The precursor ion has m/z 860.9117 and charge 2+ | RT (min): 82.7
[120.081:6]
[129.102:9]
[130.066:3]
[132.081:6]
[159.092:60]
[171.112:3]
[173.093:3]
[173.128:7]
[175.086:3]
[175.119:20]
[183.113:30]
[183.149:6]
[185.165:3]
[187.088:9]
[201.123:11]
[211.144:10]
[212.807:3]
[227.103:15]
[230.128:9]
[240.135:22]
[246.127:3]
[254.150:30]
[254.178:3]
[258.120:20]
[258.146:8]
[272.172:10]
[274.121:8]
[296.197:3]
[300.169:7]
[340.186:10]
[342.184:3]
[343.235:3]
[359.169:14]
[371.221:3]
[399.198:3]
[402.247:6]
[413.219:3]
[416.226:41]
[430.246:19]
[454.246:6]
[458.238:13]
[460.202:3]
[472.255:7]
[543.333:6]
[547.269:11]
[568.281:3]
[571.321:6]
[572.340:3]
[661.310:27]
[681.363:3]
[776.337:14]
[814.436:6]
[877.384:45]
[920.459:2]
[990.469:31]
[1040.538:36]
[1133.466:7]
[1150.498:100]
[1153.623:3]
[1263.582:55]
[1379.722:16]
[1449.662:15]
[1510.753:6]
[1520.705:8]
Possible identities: {"VTAWLC(cam)ITDNMPSGR": "99%"}
PTMs: carbamidomethylation on C6
Monoisotopic mass: 1719.8073 Da
Error: +0.9 ppm
Backbone bonds with an ion: 11 of 14
Precursor neutral mass: 1719.809 Da
Order taken from the database: V1-T2, P12-G14
Fragment assignments: 175.119: y1, 416.226: y4, 547.269: y5, 661.310: y6, 776.337: y7, 877.384: y8, 990.469: y9, 1150.498: y10, 1263.582: y11, 1449.662: y12, 1520.705: y13, 201.123: b2, 458.238: b4, 571.321: b5, 399.198: y4-NH3, 1133.466: y10-NH3, 183.113: b2-H2O, 254.150: b3-H2O, 173.128: a2, 430.246: a4, 543.333: a5, 173.093: TA internal, 246.127: LC(cam)-CO internal, 274.121: LC(cam) internal, 300.169: WL internal, 359.169: TAW internal, 460.202: WLC(cam) internal, 472.255: TAWL internal, 159.092: W immonium

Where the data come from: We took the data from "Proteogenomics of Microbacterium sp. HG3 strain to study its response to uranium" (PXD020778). The sample derives from Microbacterium sp. Sample details: strain: HG3. The peptides come from proteins digested with trypsin. MS instrument: Q Exactive HF.